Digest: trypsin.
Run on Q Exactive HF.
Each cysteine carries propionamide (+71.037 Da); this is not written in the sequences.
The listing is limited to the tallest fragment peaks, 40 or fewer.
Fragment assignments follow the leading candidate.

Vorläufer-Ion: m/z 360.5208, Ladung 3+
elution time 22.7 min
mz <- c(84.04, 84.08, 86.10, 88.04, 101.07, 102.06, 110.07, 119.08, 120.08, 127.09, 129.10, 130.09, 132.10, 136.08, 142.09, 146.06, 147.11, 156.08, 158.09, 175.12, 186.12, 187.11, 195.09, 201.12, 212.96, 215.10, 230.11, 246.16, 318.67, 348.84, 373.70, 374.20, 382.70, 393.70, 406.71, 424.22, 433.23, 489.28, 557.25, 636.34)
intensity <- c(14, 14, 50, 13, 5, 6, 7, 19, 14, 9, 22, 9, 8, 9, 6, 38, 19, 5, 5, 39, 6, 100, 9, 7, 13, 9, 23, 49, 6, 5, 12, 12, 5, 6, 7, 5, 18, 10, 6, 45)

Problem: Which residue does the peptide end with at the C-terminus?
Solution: Residue: arginine (R).

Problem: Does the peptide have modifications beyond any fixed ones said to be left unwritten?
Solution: No, nothing to report.

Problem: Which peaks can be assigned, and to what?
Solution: y1 +R (175.12), y4 +EGK (489.28), y5 +F (636.34), y5^2 (318.67), y6^2 +Q (382.70), y7^2 +T (433.23), b2 +DV (215.10), y1-17 (158.09), y6-18^2 (373.70), y6-17^2 (374.20), y7-18^2 (424.22), a1 (88.04), a2 (187.11), int. GK (186.12), int. VT (201.12), int. TQ (230.11), imm. E-18 (84.04), imm. K-17 (84.08), imm. Q (101.07), imm. E (102.06), imm. F (120.08)

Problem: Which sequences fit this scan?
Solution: DVTQFEGKR
Confidence: secure
Close rivals: none close

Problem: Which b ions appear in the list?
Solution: b2.

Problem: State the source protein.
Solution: Queuosine 5'-phosphate N-glycosylase/hydrolase (QNG1, Q1JP73), residues 194 to 202.

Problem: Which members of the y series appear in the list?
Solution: y1, y4, y5, y6 and y7.

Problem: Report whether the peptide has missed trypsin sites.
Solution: missed=1; after K8.